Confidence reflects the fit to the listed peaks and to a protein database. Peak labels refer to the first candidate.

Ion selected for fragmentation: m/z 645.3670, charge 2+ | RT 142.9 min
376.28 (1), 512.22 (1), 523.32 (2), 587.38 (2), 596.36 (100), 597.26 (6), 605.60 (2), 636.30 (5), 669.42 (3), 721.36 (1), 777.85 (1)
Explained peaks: 376.28 y1; 523.32 y2; 669.42 b5-98; 596.36 parent-98(2+)
Possible sequences:
- (tmt)-IS(ph)SGLFK(tmt), toss-up, 50%
- (tmt)-ISS(ph)GLFK(tmt), toss-up, 45%
Protein: Meiosis-specific protein MEI4 (Mei4, Q8BRM6); Protein positions: 70-76

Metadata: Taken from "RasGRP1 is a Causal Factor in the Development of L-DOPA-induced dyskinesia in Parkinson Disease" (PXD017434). This one is from Mus musculus. Sample details: material: striatum; treatment: L-DOPA; extract: phosphopeptide enrichment (Fe-NTA). Digestion: trypsin. Acquired on Orbitrap Fusion with CID. Low-resolution MS/MS; allow 0.5 m/z on fragment masses.